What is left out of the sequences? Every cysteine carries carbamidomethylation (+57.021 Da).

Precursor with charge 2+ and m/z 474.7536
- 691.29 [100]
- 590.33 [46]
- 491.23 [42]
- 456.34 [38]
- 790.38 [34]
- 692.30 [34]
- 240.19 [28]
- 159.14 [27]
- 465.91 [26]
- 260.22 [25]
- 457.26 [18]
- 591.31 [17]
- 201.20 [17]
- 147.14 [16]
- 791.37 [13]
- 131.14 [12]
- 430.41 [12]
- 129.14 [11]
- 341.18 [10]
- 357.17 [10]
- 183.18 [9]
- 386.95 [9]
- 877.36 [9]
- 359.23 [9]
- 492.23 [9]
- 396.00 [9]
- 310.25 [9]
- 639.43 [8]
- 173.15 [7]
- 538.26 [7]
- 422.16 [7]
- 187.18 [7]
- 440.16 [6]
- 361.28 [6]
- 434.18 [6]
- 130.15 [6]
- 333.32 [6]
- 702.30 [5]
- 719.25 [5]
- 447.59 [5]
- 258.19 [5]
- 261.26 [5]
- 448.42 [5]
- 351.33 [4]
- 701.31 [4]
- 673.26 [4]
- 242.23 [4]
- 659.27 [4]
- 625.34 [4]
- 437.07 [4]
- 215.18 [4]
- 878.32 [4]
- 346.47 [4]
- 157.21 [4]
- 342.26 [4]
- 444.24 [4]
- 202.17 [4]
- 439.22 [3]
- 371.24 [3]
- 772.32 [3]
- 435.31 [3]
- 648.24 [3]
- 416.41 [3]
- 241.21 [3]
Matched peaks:
147.14: y(1)+
333.32: y(3)+
434.18: y(4)+
491.23: y(5)+
590.33: y(6)+
691.29: y(7)+
790.38: y(8)+
396.00: y(8)++
877.36: y(9)+
439.22: y(9)++
159.14: b(2)+
359.23: b(4)+
129.14: y(1)-H2O+
772.32: y(8)-H2O+
386.95: y(8)-H2O++
240.19: b(3)-H2O+
341.18: b(4)-H2O+
440.16: b(5)-H2O+
131.14: a(2)+
465.91: p-H2O++
492.23: y(5)+ 13C
591.31: y(6)+ 13C
692.30: y(7)+ 13C
791.37: y(8)+ 13C
878.32: y(9)+ 13C
Rank 1: ASVTVGTGEK
Posterior probability: 99%
Formula: C39H69N11O16
Theoretical neutral mass: 947.4924 Da
Bond coverage: 8 of 9
Measured neutral mass: 947.493 Da

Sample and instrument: For digestion, trypsin was used. These are HCD spectra. The fragment scans are low resolution (about ±0.5 m/z).